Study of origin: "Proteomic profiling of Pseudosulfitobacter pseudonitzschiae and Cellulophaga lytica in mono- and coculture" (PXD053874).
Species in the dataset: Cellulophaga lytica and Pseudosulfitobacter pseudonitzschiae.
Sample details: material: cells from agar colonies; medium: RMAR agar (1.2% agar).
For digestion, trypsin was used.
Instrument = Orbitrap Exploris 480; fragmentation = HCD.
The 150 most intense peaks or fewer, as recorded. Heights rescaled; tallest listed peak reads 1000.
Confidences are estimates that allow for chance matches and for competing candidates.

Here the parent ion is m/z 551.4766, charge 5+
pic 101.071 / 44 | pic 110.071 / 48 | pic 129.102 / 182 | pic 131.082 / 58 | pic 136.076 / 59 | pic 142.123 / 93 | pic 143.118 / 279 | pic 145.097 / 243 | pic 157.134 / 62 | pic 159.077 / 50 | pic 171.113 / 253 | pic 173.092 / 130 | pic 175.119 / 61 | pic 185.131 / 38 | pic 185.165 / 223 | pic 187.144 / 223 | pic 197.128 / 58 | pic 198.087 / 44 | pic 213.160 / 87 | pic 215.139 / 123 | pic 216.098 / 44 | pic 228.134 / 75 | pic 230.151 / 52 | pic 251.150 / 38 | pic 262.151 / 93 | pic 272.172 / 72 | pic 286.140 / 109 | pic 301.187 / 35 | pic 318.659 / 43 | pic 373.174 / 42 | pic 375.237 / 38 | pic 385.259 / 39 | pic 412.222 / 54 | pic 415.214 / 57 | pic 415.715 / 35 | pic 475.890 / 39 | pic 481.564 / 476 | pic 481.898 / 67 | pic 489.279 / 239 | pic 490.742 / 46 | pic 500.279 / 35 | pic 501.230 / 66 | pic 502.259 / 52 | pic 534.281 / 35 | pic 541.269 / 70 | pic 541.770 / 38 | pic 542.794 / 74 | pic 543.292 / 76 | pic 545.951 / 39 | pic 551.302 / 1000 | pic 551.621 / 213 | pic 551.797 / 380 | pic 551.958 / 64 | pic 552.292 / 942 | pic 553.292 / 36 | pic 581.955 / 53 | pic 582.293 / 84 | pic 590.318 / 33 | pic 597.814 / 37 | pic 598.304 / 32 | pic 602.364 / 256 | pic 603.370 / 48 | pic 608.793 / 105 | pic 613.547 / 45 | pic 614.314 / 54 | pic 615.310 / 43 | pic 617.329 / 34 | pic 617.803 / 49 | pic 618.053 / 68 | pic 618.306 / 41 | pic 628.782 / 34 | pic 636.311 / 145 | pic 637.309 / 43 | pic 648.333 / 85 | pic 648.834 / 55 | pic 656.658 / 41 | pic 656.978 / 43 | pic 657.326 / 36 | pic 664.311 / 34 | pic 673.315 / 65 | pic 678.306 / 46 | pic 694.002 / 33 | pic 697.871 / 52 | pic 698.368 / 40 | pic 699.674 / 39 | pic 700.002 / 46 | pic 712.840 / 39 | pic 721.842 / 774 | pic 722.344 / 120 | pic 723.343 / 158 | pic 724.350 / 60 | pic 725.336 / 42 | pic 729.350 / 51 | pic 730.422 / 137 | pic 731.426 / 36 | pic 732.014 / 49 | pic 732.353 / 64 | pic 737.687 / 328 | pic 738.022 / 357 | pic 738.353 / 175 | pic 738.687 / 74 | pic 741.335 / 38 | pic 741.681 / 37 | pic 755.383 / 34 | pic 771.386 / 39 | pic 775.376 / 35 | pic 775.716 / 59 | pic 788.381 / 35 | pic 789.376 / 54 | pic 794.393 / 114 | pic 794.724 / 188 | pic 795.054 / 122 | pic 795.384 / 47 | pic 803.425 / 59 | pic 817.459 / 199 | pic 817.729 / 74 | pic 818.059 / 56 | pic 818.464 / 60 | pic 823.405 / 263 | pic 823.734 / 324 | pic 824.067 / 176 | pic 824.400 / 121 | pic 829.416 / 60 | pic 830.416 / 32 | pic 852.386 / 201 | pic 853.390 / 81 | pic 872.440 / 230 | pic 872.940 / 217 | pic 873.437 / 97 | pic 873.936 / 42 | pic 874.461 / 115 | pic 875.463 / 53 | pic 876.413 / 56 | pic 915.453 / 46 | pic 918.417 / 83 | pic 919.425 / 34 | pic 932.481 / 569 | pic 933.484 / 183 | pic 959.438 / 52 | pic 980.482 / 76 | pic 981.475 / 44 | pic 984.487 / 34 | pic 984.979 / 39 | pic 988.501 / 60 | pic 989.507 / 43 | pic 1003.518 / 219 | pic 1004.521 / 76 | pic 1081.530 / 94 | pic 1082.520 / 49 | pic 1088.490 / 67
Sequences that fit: {"ITASGINESHPHDVTITKESPNYSR": "almost certain"}
Mods: none | Matched intensity: 33% | Bonds covered: 19 of 24 | Protein match: Inosine-5'-monophosphate dehydrogenase (guaB, F0RFY9)
Peak assignments: imm H = 110.071, imm Y = 136.076, y1 = 175.119, a2 = 187.144, b2-H2O = 197.128, internal-ASG-H2O = 198.087, b2 = 215.139, internal-ASG = 216.098, y2 = 262.151, y5++ = 318.659, b5-H2O = 412.222, y8++ = 490.742, y9++ = 541.269, y9++ isotope = 541.770, y15+++ = 581.955, y15+++ isotope = 582.293, y10++ = 597.814, y5 = 636.311, y5 isotope = 637.309, y11++ = 648.333, y11++ isotope = 648.834, y17+++ = 656.658, y12++ = 697.871, y12++ isotope = 698.368, y18+++ = 699.674, y18+++ isotope = 700.002, y6 = 723.343, y6 isotope = 724.350, y19+++ = 737.687, y19+++ isotope = 738.022, y19+++ 2nd isotope = 738.353, y19+++ 3rd isotope = 738.687, y13++ = 755.383, y20+++ = 775.376, y20+++ isotope = 775.716, y21+++ = 794.393, y21+++ isotope = 794.724, y21+++ 2nd isotope = 795.054, y21+++ 3rd isotope = 795.384, y22+++ = 823.405, y22+++ isotope = 823.734, y22+++ 2nd isotope = 824.067, y22+++ 3rd isotope = 824.400, y7 = 852.386, y7 isotope = 853.390, y15++ = 872.440, y15++ isotope = 872.940, y15++ 2nd isotope = 873.437, y15++ 3rd isotope = 873.936, y8 = 980.482, y17++ = 984.487, y9 = 1081.530
Apparently also in the isolation window: VLPEKETENDDLPR [z=3] - b2 = 213.160, y2 = 272.172, y3 = 385.259, y5 = 615.310, y6 = 729.350, y8 = 959.438, y9 = 1088.490